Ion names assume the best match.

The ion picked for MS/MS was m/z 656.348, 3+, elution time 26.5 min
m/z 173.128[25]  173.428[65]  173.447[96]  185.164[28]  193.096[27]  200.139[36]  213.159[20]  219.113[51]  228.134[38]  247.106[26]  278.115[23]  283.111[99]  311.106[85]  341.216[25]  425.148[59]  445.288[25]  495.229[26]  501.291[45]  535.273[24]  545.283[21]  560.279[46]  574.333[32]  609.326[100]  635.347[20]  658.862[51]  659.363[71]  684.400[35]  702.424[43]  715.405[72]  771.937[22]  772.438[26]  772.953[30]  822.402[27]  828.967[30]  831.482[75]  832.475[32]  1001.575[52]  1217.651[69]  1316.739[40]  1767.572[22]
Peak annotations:
y4+ 445.288
y5+ 574.333
y6+ 702.424
y9+ 1001.575
y9++ 501.291
y11+ 1217.651
y11++ 609.326
y12++ 658.862
y13++ 715.405
y15++ 828.967
b2+ 311.106
b3+ 425.148
b2-CH4SO+ 247.106
a2+ 283.111
internal-LV-CO 185.164
internal-NI-CO 200.139
internal-LV 213.159
internal-NI 228.134
internal-YN 278.115
internal-NIL 341.216
y12++ M+1 659.363
Peptide candidates:
- M[+15.9949]YNILVTDGIEKEAARK [0.99]
Modified residues: oxidation on M1
Calculated mass: 1966.0194 Da
Matched intensity: 59%
Cleavages seen: 9 of 16
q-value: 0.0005
Protein match: D-3-phosphoglycerate dehydrogenase (serA, Q18AJ3)
Location: 1-17
Order not shown by the fragments: M1-Y2, T7-D8, G9-E11, A14-K17

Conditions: Taxonomy: Clostridioides difficile 630. Bait RNAs coupled to adaptor-biotin streptavidin Dynabeads M-270; lysate applied, washed, eluted with LDS sample buffer; LC-MS/MS on Orbitrap Fusion. Protein cleavage by trypsin. Fragment spectra were generated by HCD and measured on Orbitrap Fusion.